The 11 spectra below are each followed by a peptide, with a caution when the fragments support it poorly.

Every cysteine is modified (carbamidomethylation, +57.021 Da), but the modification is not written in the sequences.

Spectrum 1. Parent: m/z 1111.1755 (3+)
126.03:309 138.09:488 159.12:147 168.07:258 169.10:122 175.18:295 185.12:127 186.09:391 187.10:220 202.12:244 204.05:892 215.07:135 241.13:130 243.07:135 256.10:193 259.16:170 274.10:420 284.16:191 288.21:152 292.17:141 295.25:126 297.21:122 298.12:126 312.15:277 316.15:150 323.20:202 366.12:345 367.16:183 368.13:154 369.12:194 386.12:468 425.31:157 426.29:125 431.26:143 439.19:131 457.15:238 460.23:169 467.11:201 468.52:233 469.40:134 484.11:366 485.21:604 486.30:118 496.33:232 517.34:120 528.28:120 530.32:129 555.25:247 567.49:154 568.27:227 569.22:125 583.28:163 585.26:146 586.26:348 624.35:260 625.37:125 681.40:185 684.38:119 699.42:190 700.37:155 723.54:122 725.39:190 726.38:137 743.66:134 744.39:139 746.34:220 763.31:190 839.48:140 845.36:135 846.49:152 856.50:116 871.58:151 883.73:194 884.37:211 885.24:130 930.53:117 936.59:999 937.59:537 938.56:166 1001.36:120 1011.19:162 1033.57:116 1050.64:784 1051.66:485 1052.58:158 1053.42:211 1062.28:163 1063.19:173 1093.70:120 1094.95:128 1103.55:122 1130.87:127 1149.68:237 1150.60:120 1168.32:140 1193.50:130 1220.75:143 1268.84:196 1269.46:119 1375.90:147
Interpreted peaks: 936.59 y9, 1050.64 y10, 485.21 b5-H3PO4, 937.59 y9 iso1, 1051.66 y10 iso1, 386.12 b4-H3PO4, 484.11 b4, 586.26 b6-H3PO4, 175.18 y1, 312.15 y2, 624.35 y6, 555.25 a5, 202.12 b2, 1149.68 y11, 496.33 y4, 884.37 b8, 467.11 b4-NH3, 369.12 b3, 284.16 y5++, 725.39 y7, 699.42 b7-H3PO4, 583.28 b5, 425.31 y3, 567.49 y5, 1220.75 y12, 839.48 y8, 885.24 b8 iso1, 185.12 b2-NH3 or b3++, 625.37 y6 iso1, 1150.60 y11 iso1, 486.30 b5-H3PO4 iso1, 1033.57 y10-NH3
Possible sequences:
1) SNS(ph)DVTISDIDAEDVLDQNAVNPNTGAALHR: highly likely, 85%
2) S(ph)NSDVTISDIDAEDVLDQNAVNPNTGAALHR: less likely, 10%
Modifications: phosphorylation on S3
Formula: C133H216N41O57P
Calculated monoisotopic mass: 3330.5001 Da
Cleavages seen: 17 of 30
Measured neutral mass: 3330.505 Da

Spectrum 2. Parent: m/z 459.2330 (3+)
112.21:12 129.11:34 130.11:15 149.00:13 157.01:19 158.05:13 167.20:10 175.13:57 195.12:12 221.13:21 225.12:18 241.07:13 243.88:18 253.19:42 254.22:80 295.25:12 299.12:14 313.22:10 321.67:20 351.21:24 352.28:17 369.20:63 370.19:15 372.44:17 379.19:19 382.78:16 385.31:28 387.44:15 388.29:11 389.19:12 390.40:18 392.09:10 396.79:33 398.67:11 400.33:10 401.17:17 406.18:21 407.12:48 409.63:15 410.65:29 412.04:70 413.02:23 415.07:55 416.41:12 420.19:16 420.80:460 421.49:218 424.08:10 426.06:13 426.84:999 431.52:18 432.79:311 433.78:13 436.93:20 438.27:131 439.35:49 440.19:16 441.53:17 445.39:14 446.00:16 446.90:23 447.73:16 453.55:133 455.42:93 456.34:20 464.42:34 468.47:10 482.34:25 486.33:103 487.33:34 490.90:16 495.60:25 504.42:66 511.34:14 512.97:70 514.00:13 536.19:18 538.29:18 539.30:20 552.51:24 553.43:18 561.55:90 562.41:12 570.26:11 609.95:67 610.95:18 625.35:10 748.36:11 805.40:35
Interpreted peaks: 426.84 parent-H3PO4+++, 420.80 y7++, 453.55 parent-H2O+++, 438.27 b4-H3PO4, 486.33 y4, 455.42 y8-H3PO4++, 561.55 y10-H3PO4++ or y9++, 254.22 b2, 512.97 y9-H3PO4++, 504.42 y8++, 369.20 b3, 175.13 y1, 439.35 b4-H3PO4 iso1, 487.33 y4 iso1, 129.11 a1, 396.79 b7-H3PO4++, 351.21 b3-H2O, 552.51 b10-H3PO4++, 321.67 y5++, 370.19 b3 iso1
Possible sequences:
1) RPDS(ph)PTRPTLR: highly likely, 90%
2) RPDSPT(ph)RPTLR: less likely, 5%
Modifications: phosphorylation on S4
Formula: C54H95N20O20P
Calculated monoisotopic mass: 1374.6769 Da
Cleavages seen: 6 of 10
Measured neutral mass: 1374.677 Da

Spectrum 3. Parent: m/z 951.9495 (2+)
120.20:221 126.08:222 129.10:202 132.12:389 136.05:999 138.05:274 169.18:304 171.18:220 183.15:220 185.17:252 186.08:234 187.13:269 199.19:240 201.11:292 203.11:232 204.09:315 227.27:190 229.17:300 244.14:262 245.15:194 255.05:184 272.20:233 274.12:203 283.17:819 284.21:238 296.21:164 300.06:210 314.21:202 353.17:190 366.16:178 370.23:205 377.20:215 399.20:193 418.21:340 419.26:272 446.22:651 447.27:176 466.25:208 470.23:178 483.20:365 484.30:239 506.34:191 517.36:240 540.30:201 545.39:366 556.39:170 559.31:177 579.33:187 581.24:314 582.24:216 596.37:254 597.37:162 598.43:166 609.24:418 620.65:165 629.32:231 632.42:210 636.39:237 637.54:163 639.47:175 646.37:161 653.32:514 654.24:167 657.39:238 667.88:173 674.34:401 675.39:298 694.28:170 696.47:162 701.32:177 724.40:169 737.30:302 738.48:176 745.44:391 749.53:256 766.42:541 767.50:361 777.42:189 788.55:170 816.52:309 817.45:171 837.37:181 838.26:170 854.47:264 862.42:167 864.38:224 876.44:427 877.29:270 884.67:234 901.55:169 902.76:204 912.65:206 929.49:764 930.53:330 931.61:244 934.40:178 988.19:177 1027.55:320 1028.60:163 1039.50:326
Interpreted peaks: 136.05 imm(Y), 929.49 b9-H3PO4, 766.42 b8-H3PO4, 653.32 b7-H3PO4, 876.44 y8, 132.12 y1, 483.20 b5-H3PO4, 930.53 b9-H3PO4 iso1, 1039.50 y9, 1027.55 b9, 581.24 b5, 229.17 b2, 201.11 a2, 877.29 y8 iso1, 596.37 b6-H3PO4, 185.17 y2-H2O, 203.11 y2, 864.38 b8, 314.21 y3-H2O, 694.28 b6, 654.24 b7-H3PO4 iso1, 1028.60 b9 iso1
Possible sequences:
1) LDS(ph)GQLGLYPANYVEAI: almost certain, 99%
Modifications: phosphorylation on S3
Formula: C83H128N19O30P
Calculated monoisotopic mass: 1901.8812 Da
Cleavages seen: 7 of 16
Measured neutral mass: 1901.884 Da

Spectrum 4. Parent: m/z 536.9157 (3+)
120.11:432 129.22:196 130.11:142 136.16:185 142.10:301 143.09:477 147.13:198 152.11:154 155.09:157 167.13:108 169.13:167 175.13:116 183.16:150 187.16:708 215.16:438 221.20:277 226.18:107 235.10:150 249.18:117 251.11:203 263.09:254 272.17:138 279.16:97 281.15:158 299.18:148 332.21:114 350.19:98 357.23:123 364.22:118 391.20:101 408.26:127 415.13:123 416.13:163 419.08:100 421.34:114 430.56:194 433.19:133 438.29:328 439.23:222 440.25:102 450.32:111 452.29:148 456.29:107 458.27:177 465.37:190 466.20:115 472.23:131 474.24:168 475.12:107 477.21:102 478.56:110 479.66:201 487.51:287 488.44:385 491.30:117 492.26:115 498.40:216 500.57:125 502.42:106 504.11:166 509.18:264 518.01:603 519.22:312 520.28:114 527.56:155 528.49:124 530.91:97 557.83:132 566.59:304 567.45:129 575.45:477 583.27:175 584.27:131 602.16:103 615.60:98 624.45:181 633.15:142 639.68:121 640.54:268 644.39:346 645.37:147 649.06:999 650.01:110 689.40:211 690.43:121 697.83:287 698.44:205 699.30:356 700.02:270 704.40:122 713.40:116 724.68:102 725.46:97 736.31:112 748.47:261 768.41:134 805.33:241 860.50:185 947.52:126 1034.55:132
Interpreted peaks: 649.06 y12-H3PO4++, 187.16 a2, 518.01 y10-H3PO4++, 575.45 y11-H3PO4++, 215.16 b2, 120.11 imm(F), 699.30 y13-H3PO4++, 644.39 y6, 566.59 y10++, 697.83 y12++, 748.47 y13++, 479.66 y8++, 147.13 y1, 624.45 y11++, 645.37 y6 iso1, 433.19 y4, 332.21 y3, 477.21 b4
Possible sequences:
1) LTFDSSFS(ph)PNTGKK: almost certain, 98%
Modifications: phosphorylation on S8
Formula: C68H106N17O26P
Calculated monoisotopic mass: 1607.7233 Da
Cleavages seen: 9 of 13
Measured neutral mass: 1607.725 Da

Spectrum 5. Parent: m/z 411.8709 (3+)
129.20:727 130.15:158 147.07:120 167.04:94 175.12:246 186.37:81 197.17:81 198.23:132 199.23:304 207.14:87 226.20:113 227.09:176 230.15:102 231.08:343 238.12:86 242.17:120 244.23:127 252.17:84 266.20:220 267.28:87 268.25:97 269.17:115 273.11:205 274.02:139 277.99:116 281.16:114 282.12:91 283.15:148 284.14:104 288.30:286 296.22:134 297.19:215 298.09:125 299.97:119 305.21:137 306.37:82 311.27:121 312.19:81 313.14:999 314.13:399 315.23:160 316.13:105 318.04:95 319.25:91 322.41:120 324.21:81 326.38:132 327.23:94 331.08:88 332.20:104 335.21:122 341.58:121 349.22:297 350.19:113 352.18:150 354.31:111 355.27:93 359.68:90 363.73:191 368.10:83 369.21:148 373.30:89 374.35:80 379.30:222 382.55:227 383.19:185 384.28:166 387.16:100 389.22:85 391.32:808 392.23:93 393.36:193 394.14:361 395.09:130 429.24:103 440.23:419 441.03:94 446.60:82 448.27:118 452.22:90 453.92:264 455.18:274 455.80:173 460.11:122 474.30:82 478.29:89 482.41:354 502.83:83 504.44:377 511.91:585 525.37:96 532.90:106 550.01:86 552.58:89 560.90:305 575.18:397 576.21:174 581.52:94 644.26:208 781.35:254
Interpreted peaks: 391.32 y7-H3PO4++, 511.91 y9-H3PO4++, 440.23 y7++, 575.18 y5, 504.44 y8++, 394.14 b7-H3PO4++, 560.90 y9++, 199.23 a2, 349.22 y3, 288.30 y5++, 175.12 y1, 227.09 b2, 576.21 y5 iso1, 478.29 y4
Possible sequences:
1) ILKHS(ph)PESSR: almost certain, 99%
Modifications: phosphorylation on S5
Formula: C49H85N16O19P
Calculated monoisotopic mass: 1232.5915 Da
Cleavages seen: 7 of 9
Measured neutral mass: 1232.591 Da

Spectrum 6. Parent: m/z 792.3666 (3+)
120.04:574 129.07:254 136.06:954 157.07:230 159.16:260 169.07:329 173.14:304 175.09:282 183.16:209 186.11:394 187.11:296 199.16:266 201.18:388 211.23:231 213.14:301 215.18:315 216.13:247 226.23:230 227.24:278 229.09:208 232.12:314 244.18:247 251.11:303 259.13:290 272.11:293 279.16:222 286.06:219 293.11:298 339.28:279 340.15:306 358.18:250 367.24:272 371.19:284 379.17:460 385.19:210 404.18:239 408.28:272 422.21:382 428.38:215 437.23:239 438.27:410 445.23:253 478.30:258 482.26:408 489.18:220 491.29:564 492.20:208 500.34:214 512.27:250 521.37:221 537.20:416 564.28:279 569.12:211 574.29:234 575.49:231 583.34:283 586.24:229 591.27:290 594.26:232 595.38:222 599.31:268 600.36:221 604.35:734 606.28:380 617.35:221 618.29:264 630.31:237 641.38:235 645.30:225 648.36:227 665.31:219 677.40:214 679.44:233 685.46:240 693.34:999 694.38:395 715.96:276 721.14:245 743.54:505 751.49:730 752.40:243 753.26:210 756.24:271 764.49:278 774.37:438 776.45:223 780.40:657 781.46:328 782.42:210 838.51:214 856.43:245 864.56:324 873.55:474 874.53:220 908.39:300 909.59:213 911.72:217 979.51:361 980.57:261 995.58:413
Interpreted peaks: 693.34 y6, 136.06 imm(Y), 780.40 y7, 120.04 imm(F), 379.17 y3, 995.58 y9, 694.38 y6 iso1, 201.18 b2, 606.28 y5, 781.46 y7 iso1, 232.12 y2, 173.14 a2, 908.39 y8, 175.09 y1, 478.30 y4, 685.46 b14-H3PO4++, 157.07 y1-H2O, 617.35 b6-H3PO4, 909.59 y8 iso1
Possible sequences:
1) LSFTS(ph)VGSITSGYSQSSQVFGR: less likely, 30%
2) LSFT(ph)SVGSITSGYSQSSQVFGR: less likely, 30%
3) LSFTSVGSITSGYS(ph)QSSQVFGR: less likely, 10%
4) LS(ph)FTSVGSITSGYSQSSQVFGR: less likely, 10%
5) anything else: less likely, 20%
Measured neutral mass: 2374.078 Da

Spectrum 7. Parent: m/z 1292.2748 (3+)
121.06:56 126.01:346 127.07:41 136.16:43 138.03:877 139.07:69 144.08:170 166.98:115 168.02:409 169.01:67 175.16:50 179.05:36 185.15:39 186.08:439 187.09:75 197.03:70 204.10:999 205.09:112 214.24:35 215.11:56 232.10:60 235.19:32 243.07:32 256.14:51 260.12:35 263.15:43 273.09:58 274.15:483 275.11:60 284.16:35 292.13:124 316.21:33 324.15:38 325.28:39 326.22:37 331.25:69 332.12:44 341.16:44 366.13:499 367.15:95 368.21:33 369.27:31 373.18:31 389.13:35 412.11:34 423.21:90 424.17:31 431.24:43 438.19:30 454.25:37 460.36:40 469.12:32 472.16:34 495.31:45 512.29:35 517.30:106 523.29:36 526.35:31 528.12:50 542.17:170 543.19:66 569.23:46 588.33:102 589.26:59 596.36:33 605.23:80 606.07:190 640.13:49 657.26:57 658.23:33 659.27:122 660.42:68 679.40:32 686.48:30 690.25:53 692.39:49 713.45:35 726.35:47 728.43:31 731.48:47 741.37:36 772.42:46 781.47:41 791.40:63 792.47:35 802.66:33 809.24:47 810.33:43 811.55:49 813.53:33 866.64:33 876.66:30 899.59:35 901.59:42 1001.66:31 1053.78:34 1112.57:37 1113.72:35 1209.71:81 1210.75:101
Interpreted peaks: no assignments
Possible sequences: unknown
Measured neutral mass: 3873.803 Da

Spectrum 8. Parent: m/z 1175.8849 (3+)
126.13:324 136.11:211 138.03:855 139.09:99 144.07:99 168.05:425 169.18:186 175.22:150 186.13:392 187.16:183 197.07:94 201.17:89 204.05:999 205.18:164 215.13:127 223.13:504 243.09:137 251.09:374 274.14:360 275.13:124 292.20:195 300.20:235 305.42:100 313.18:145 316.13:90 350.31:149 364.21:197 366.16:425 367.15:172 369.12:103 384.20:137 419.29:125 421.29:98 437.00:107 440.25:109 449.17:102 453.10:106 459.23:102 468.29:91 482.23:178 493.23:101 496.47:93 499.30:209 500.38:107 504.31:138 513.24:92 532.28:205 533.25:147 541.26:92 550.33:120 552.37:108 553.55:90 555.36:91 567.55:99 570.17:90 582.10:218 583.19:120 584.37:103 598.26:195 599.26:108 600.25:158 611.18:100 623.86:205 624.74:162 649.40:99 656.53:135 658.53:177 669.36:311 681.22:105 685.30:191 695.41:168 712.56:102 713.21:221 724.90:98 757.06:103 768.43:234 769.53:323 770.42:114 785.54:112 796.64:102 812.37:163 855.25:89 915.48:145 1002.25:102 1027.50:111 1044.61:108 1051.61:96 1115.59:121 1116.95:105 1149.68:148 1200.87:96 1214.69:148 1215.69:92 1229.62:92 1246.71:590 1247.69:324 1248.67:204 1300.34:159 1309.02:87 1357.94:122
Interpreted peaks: no assignments
Possible sequences: no confident match
Measured neutral mass: 3524.633 Da

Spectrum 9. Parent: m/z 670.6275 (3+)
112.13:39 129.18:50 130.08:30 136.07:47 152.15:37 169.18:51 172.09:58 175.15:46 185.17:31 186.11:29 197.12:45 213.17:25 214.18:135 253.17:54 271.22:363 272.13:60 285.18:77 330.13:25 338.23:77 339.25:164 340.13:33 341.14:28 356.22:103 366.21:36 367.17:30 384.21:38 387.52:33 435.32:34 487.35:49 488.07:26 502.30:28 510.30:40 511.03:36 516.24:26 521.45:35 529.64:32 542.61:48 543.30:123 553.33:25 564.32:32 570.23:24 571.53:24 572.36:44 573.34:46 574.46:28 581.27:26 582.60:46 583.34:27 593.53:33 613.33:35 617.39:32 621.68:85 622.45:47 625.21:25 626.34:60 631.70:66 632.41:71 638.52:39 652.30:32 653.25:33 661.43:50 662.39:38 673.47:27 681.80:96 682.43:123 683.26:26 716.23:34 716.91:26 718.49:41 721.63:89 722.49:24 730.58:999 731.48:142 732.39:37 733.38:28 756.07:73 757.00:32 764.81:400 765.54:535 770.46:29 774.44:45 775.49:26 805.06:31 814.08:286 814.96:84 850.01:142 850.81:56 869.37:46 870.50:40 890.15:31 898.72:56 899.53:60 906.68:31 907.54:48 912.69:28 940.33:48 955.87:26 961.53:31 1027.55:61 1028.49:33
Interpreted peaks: 765.54 y12++, 271.22 b3, 814.08 y13++, 850.01 y15-H3PO4++, 214.18 b2, 543.30 y13+++, 356.22 a4, 681.80 y11++, 338.23 y2, 1027.55 y8, 175.15 y1, 572.36 y4, 384.21 b4, 1028.49 y8 iso1
Possible sequences:
1) VNGLPS(ph)PTHSAHCSFYR: more likely than not, 65%
2) VNGLPSPT(ph)HSAHCSFYR: less likely, 25%
3) VNGLPSPTHS(ph)AHCSFYR: less likely, 5%
Measured neutral mass: 2008.861 Da

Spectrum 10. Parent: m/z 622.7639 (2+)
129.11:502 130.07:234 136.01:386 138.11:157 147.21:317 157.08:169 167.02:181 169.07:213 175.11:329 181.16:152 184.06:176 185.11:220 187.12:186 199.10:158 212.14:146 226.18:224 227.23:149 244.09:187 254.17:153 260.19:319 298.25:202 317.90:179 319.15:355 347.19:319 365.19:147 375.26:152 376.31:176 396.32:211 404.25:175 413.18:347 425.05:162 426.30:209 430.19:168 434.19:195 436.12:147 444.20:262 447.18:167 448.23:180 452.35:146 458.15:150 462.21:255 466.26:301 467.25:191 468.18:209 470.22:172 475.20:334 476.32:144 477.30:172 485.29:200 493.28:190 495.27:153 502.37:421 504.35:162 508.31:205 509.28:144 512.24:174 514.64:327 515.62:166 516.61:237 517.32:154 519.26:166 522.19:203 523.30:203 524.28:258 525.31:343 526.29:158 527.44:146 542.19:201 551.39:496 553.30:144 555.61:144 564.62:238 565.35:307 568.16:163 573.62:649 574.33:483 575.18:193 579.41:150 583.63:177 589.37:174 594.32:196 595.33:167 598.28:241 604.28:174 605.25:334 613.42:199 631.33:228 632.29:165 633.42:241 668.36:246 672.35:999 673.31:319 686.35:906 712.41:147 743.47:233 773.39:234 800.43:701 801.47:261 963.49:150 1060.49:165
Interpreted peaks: 672.35 y6, 800.43 y8, 573.62 parent-H3PO4++, 129.11 y1-H2O, 502.37 b4, 136.01 imm(Y), 475.20 b5-H3PO4, 260.19 y2, 347.19 b3-H3PO4, 673.31 y6 iso1, 147.21 y1, 801.47 y8 iso1, 743.47 y7, 485.29 b4-NH3, 184.06 b2-H3PO4, 404.25 b4-H3PO4, 504.35 y4, 254.17 a2, 375.26 y3, 963.49 y9, 476.32 b5-H3PO4 iso1
Possible sequences:
1) NS(ph)YGAPAEDIK: almost certain, 99%
Modifications: phosphorylation on S2
Formula: C50H78N13O22P
Calculated monoisotopic mass: 1243.5122 Da
Cleavages seen: 8 of 10
Measured neutral mass: 1243.513 Da

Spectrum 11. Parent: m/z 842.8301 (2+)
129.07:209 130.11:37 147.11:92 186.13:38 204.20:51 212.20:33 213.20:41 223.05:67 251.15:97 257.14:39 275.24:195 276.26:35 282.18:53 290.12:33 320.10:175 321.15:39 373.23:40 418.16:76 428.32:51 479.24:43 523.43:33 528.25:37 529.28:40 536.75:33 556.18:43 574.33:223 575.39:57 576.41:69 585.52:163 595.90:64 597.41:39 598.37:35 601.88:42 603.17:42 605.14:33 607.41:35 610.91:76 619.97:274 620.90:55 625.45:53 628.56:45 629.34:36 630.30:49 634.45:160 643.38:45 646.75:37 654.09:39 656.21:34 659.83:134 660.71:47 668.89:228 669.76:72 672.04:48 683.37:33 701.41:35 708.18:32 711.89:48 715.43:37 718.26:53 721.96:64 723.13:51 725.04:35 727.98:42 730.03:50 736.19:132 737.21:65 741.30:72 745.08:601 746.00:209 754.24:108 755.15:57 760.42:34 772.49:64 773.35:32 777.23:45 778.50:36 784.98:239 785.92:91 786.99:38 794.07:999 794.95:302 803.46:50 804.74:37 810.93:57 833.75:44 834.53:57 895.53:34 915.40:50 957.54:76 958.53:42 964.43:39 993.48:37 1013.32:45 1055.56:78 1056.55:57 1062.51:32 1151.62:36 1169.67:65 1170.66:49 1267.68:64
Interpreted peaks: 794.07 parent-H3PO4++, 668.89 y12-H3PO4++, 574.33 y5, 129.07 y1-H2O, 275.24 y2, 320.10 b3-H3PO4, 585.52 y11-H3PO4++, 634.45 y11++, 251.15 b2, 147.11 y1, 1055.56 y9, 418.16 b3, 957.54 y9-H3PO4, 741.30 y6, 223.05 a2, 1169.67 y11-H3PO4, 772.49 y7-H3PO4, 1267.68 y11, 1056.55 y9 iso1, 575.39 y5 iso1, 630.30 b5, 643.38 y6-H3PO4, 1013.32 b9-H3PO4, 958.53 y9-H3PO4 iso1, 373.23 y3-NH3, 773.35 y7-H3PO4 iso1
Possible sequences:
1) SYS(ph)PDGKES(ph)PSDKK: highly likely, 95%
Modifications: phosphorylation on S3 and phosphorylation on S9
Formula: C64H103N17O32P2
Calculated monoisotopic mass: 1683.6430 Da
Cleavages seen: 7 of 13
Measured neutral mass: 1683.646 Da

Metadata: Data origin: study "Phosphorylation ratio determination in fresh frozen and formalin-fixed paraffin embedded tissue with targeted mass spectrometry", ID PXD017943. The sample was prepared from Homo sapiens. Data were collected on Orbitrap Fusion Lumos. Low-resolution MS/MS; allow 0.5 m/z on fragment masses.